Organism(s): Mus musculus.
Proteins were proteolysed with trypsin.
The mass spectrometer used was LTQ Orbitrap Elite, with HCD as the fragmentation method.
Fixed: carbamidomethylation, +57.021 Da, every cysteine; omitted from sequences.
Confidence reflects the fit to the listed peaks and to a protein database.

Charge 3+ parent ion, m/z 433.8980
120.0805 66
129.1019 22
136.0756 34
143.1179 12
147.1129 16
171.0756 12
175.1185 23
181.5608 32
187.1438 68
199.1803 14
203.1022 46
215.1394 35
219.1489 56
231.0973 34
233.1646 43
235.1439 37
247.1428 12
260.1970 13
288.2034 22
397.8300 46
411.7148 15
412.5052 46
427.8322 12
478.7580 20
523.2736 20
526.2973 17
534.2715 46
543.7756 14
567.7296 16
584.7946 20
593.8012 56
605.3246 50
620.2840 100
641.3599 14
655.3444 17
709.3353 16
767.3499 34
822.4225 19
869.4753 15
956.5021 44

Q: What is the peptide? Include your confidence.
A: ITESTLEHELK, 0.99

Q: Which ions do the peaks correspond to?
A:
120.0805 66 unknown
129.1019 22 y1-H2O
136.0756 34 unknown
143.1179 12 unknown
147.1129 16 y1
171.0756 12 unknown
175.1185 23 unknown
181.5608 32 unknown
187.1438 68 a2
199.1803 14 unknown
203.1022 46 unknown
215.1394 35 b2
219.1489 56 unknown
231.0973 34 unknown
233.1646 43 unknown
235.1439 37 unknown
247.1428 12 unknown
260.1970 13 y2
288.2034 22 unknown
397.8300 46 unknown
411.7148 15 unknown
412.5052 46 unknown
427.8322 12 unknown
478.7580 20 y8++
523.2736 20 unknown
526.2973 17 y4
534.2715 46 y9-H2O++
543.7756 14 unknown
567.7296 16 unknown
584.7946 20 y10-H2O++
593.8012 56 y10++
605.3246 50 unknown
620.2840 100 unknown
641.3599 14 unknown
655.3444 17 y5
709.3353 16 unknown
767.3499 34 unknown
822.4225 19 unknown
869.4753 15 y7
956.5021 44 y8

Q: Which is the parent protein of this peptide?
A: Dedicator of cytokinesis protein 8 (Dock8, Q8C147), residues 765 to 775.

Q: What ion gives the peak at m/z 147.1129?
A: The ion observed at m/z 147.1129 is y1. It represents the last residue (K), charge 1+.

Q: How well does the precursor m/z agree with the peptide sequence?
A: Calculated m/z: 433.8979; error: +0.3 ppm.